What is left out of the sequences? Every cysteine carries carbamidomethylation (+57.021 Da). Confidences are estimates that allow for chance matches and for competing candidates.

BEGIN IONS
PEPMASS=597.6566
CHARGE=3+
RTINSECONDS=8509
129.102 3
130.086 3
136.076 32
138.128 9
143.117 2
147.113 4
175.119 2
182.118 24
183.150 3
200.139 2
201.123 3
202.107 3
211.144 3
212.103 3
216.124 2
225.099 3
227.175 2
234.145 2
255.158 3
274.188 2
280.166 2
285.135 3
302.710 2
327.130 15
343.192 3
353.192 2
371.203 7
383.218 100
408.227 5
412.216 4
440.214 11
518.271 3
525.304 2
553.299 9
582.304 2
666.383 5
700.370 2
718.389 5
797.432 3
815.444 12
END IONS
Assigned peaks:
- y1+ +K, 147.113
- y2+ +S, 234.145
- y3+ +H, 371.203
- y4+ +F, 518.271
- y6+ +SL, 718.389
- y7+ +P, 815.444
- y7++, 408.227
- b2+ +PN, 212.103
- b3+ +D, 327.130
- b4+ +I, 440.214
- b5+ +I, 553.299
- b6+ +I, 666.383
- y1-H2O+, 129.102
- y1-NH3+, 130.086
- y3-H2O+, 353.192
- y7-H2O+, 797.432
- a4+, 412.216
- a5+, 525.304
- int. PSLFH, 582.304
- imm. Y, 136.076
Proposed peptide: PNDIIIFYPSLFHSK
Posterior probability: 0.99
Modified residues: none; Theoretical neutral mass: 1789.9403 Da; Share of listed intensity explained: 43%; Species: Caenorhabditis elegans; Precursor neutral mass: 1789.948 Da; Residues whose order the peaks leave open: P1-N2, F7-Y8, S10-L11

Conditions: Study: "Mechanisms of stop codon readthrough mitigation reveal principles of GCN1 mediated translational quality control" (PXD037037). Species in the dataset: Caenorhabditis elegans and Homo sapiens. enzyme=trypsin. Precursors were fragmented using HCD; instrument: Q Exactive HF.